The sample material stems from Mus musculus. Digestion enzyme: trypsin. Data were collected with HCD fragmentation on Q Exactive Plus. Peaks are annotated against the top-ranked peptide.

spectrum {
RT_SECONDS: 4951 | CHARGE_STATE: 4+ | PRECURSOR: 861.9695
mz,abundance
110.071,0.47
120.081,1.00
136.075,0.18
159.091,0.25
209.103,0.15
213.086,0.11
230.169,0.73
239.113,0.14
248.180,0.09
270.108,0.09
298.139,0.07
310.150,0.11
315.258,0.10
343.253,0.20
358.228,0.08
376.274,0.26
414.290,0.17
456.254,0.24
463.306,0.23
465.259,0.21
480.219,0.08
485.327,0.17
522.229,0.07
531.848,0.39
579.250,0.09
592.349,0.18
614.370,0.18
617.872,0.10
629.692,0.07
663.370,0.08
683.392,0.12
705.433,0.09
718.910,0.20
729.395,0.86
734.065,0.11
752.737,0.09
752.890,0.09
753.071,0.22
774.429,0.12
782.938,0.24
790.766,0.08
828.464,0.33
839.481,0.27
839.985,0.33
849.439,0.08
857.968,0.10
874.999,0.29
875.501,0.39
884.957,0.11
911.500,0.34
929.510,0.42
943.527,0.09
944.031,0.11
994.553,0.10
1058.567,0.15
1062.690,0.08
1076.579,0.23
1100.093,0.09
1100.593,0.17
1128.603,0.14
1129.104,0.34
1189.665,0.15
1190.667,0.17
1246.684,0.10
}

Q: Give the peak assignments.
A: 120.081 [immonium F] | 729.395 [b5] | 230.169 [intact tag] | 110.071 [immonium H] | 929.510 [b7] | 875.501 [y12^2 13C] | 531.848 [y5^2] | 1129.104 [y17^2 13C] | 911.500 [b7-H2O] | 839.985 [y11^2 13C] | 828.464 [b6] | 874.999 [y12^2] | 839.481 [y11^2] | 376.274 [y1] | 782.938 [y10^2] | 1076.579 [b8] | 463.306 [y2] | 753.071 [y17^3 13C] | 718.910 [y9^2] | 343.253 [b1] | 592.349 [y3] | 614.370 [b4] | 414.290 [b2] | 485.327 [b3] | 1100.593 [y16^2 13C] | 1190.667 [b9 13C] | 1058.567 [b8-H2O] | 1189.665 [b9] | 209.103 [int(HA)] | 239.113 [int(TH)] | 1128.603 [y17^2] | 683.392 [y8^2] | 774.429 [y10-NH3^2] | 213.086 [int(PD)] | 944.031 [y13^2 13C] | 310.150 [int(THA)] | 617.872 [y7^2] | 315.258 [a1] | 1246.684 [b10] | 752.737 [y17^3] | 1100.093 [y16^2] | 705.433 [y4] | 270.108 [int(GPD)] | 943.527 [y13^2] | 1062.690 [y5] | 522.229 [int(PDTHA)]

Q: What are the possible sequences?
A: (tmt)-LAAEDVTFIGPDTHAIQAMGDK(tmt)IESK(tmt) (99%)

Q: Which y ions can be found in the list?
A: y1, y2, y3, y4, y5, y7, y8, y9, y10, y11, y12, y13, y16 and y17.

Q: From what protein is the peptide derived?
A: Propionyl-CoA carboxylase alpha chain, mitochondrial (Pcca, Q91ZA3), residues 152 to 177.

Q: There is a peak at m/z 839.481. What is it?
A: m/z 839.481 is due to y11^2, that is, the last 11 residues (IQAMGDKIESK), charge 2+.

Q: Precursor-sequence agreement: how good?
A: Theoretical m/z = 861.9717, thus error = -2.6 ppm.